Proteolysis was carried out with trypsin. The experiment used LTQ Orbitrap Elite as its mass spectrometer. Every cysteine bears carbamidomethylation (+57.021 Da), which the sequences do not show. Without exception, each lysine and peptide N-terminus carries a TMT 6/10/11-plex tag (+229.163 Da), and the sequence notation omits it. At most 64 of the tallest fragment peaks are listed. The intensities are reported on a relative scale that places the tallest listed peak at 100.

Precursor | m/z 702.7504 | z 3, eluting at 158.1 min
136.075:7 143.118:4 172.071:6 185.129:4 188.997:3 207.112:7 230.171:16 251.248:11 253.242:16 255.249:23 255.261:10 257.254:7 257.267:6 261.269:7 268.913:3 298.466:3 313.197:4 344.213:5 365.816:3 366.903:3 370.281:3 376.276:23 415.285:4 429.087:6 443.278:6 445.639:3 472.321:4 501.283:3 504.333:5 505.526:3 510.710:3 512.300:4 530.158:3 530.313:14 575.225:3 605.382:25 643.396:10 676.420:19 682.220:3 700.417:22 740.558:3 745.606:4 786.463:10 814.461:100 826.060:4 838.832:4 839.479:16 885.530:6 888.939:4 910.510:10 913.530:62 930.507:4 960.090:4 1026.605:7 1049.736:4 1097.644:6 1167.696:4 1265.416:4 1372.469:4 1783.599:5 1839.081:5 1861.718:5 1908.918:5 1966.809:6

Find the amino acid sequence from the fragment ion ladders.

Converting the precursor at m/z 702.7504 (3+) to neutral mass gives 2105.229 Da.

y ladder, starting at 19.018 for water plus a proton, read from the C-terminus:
y1 376.276: +357.258 = K(+229.16)
y2 504.333: +128.057 = Q
y3 605.382: +101.049 = T
y4 676.420: +71.038 = A
y5 839.479: +163.059 = Y
y6 910.510: +71.031 = A
End of the y ladder to MH+: 1195.73 = a stretch of undetermined residues

b series | from N-terminus | start H+ (1.007):
b1 344.213: +343.206 = N with the terminal +229.16
b2 443.278: +99.065 = V
b3 530.313: +87.035 = S
b4 643.396: +113.083 = L/I
b5 700.417: +57.021 = G
b6 814.461: +114.044 = N
b7 913.530: +99.069 = V
b8 1026.605: +113.075 = L/I
b9 1097.644: +71.039 = A

b 1097.644 plus y 910.510 differs from the neutral mass plus two protons by 99.09 = V

Peptide: NVSLGNVLAVAYATQK | calculated mass: 2105.225 Da. The steps do not tell L from I, so the letters chosen there are not shown by the ladders.

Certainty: 99%
Fragment assignments:
mz,ion
136.08,immonium Y
172.07,int. GN
185.13,int. LA
230.17,intact tag
344.21,b1
376.28,y1
415.29,a2
443.28,b2
504.33,y2
512.30,b3-H2O
530.31,b3
605.38,y3
643.40,b4
676.42,y4
700.42,b5
786.46,a6
814.46,b6
839.48,y5
885.53,a7
910.51,y6
913.53,b7
1026.61,b8
1097.64,b9